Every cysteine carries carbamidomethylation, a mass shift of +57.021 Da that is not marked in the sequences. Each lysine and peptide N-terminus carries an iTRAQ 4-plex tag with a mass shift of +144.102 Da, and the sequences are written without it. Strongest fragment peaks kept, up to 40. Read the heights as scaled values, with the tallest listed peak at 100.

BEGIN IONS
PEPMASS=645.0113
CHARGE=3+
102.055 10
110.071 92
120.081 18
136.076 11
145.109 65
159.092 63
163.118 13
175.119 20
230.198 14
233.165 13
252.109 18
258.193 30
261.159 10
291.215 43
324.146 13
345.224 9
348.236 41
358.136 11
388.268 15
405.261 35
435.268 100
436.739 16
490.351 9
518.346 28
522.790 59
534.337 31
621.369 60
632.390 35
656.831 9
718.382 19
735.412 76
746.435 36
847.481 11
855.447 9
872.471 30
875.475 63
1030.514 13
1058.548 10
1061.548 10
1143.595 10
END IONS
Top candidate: IFINNEWHNSVSGK
Confidence: confident
Other possibilities: nothing close
Modified residues: only the fixed ones; Precursor mass error: +1.2 ppm; Intensity explained: 87%; Cleavages seen: 13 of 13; Order not shown by the fragments: none
Explained peaks:
| m/z | ion |
|---|---|
| 291.22 | y(1) +K |
| 348.24 | y(2) +G |
| 435.27 | y(3) +S |
| 534.34 | y(4) +V |
| 621.37 | y(5) +S |
| 735.41 | y(6) +N |
| 872.47 | y(7) +H |
| 436.74 | y(7)^2 |
| 1058.55 | y(8) +W |
| 258.19 | b(1) +I |
| 405.26 | b(2) +F |
| 518.35 | b(3) +I |
| 632.39 | b(4) +N |
| 746.44 | b(5) +N |
| 875.48 | b(6) +E |
| 1061.55 | b(7) +W |
| 656.83 | b(9)^2 +HN |
| 718.38 | y(6)-17 |
| 855.45 | y(7)-17 |
| 230.20 | a(1) |
| 490.35 | a(3) |
| 847.48 | a(6) |
| 233.17 | internal-FI-28 |
| 252.11 | internal-HN |
| 261.16 | internal-FI |
| 324.15 | internal-WH |
| 358.14 | internal-NNE |
| 102.06 | imm(E) |
| 110.07 | imm(H) |
| 120.08 | imm(F) |
| 159.09 | imm(W) |
| 145.11 | cleaved tag |

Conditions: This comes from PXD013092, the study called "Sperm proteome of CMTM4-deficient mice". Taxonomy: Mus musculus. Sample conditions: material: sperm; itraq mix: Cmtm4 knockout and wild type. Cleavage enzyme: trypsin. Note that the instrument was Q Exactive.